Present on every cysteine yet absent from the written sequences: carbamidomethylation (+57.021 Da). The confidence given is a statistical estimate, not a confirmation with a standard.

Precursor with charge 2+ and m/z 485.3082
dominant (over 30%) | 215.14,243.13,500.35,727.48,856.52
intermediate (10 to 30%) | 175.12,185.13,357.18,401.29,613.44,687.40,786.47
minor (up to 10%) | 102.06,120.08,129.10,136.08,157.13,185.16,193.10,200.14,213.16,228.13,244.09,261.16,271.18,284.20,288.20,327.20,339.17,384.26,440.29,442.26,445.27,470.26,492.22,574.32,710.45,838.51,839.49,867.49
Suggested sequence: IENLVIIR (confidence 0.99)
Mods: none | Calculated mass: 968.6019 Da | Mass error: -0.0 ppm | Backbone bonds with an ion: 7 of 7 | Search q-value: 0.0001 | Precursor neutral mass: 968.602 Da
Fragment annotation: y1 at 175.12 | y2 at 288.20 | y3 at 401.29 | y4 at 500.35 | y5 at 613.44 | y6 at 727.48 | y7 at 856.52 | b2 at 243.13 | b3 at 357.18 | b4 at 470.26 | y2-NH3 at 271.18 | y3-NH3 at 384.26 | y6-NH3 at 710.45 | y7-H2O at 838.51 | y7-NH3 at 839.49 | b3-H2O at 339.17 | a2 at 215.14 | a4 at 442.26 | int(LV-CO) at 185.16 | int(NL-CO) at 200.14 | int(LV) at 213.16 | int(NL) at 228.13 | int(EN) at 244.09 | int(NLV) at 327.20 | int(NLVI) at 440.29 | Imm-E at 102.06

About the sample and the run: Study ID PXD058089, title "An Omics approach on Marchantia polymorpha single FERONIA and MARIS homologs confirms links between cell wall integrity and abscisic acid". Sample origin: Marchantia polymorpha. Experimental condition: run type: fraction series; material: thallus with rhizoids; pooled conditions: Tak-1, Tak-2, Mpfer-1, Mpmri-1; extract: strong cation exchange fractionation; fraction: SCX fraction 6. The proteins underwent trypsin digestion. The instrument was Q Exactive Plus, and the fragmentation method was HCD.